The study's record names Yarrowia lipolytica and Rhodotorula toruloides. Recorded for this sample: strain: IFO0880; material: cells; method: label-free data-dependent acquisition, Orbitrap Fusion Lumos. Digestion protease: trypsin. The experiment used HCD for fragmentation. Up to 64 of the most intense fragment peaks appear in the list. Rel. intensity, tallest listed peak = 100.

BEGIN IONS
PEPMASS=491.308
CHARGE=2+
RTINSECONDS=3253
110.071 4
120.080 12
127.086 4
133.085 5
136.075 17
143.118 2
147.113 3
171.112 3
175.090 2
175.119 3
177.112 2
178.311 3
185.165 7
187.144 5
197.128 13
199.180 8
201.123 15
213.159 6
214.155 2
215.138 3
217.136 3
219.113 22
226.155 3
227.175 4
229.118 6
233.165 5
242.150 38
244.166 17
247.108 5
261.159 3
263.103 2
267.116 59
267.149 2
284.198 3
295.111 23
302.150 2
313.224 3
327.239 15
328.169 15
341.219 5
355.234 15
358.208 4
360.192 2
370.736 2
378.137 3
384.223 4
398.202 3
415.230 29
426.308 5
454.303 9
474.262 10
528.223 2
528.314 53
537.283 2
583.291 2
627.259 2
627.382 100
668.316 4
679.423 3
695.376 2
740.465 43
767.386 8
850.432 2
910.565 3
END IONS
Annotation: 147.113 (y1) | 244.166 (y2) | 358.208 (y3) | 415.230 (y4) | 528.314 (y5) | 627.382 (y6) | 740.465 (y7) | 370.736 (y7^2) | 910.565 (y9) | 242.150 (b3) | 355.234 (b4) | 454.303 (b5) | 226.155 (y2-H2O) | 398.202 (y4-NH3) | 214.155 (a3) | 327.239 (a4) | 426.308 (a5) | 143.118 (int(GL-CO)) | 171.112 (int(GL)) | 185.165 (int(IV-CO)) | 199.180 (int(LI-CO)) | 213.159 (int(IV)) | 227.175 (int(LI)) | 284.198 (int(GLI)) | 384.223 (int(VIGN))
Candidate: AGLIVIGNPK
Estimated confidence: very high
Modifications: none | Elemental formula: C45H80N12O12 | Calculated mass: 980.6019 Da | Matched intensity: 57% | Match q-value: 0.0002 | Precursor neutral mass: 980.601 Da